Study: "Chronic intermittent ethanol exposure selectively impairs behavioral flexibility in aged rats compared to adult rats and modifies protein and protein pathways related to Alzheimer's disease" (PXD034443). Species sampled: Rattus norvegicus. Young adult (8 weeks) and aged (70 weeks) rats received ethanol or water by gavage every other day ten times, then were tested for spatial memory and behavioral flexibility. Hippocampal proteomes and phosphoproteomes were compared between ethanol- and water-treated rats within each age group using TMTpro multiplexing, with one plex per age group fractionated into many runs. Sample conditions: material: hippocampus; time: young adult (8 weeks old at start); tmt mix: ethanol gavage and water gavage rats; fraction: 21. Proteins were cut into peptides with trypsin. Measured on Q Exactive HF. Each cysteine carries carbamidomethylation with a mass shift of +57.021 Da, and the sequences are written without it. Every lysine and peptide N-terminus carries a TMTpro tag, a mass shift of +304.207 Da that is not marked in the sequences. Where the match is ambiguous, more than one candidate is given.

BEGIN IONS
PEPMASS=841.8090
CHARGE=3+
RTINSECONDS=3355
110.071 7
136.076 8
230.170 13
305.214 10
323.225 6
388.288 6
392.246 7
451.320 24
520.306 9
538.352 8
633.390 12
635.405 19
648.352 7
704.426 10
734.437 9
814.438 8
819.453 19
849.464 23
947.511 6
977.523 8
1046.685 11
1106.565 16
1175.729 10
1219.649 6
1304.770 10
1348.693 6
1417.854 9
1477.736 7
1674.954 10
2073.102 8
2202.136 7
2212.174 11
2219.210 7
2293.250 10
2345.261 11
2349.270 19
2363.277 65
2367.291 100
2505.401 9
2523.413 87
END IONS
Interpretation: SQLTDQELEEYKK (almost certain, 99%)
Chemical formula: C93[13C]21H186N20[15N]6O36
Monoisotopic mass: 2522.4050 Da
Error: +0.1 ppm
Bond coverage: 11 of 12
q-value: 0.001
Organism: Rattus norvegicus
Order not fixed by the main ion series: Y11-K12
What each peak is: y1 = 451.320, y3 = 1046.685, y4 = 1175.729, y5 = 1304.770, y6 = 1417.854, y8 = 1674.954, b1 = 392.246, b2 = 520.306, b3 = 633.390, b4 = 734.437, b5 = 849.464, b6 = 977.523, b7 = 1106.565, b8 = 1219.649, b9 = 1348.693, b10 = 1477.736, b12 = 2073.102, precursor = 2523.413, imm Y = 136.076, tag ion = 305.214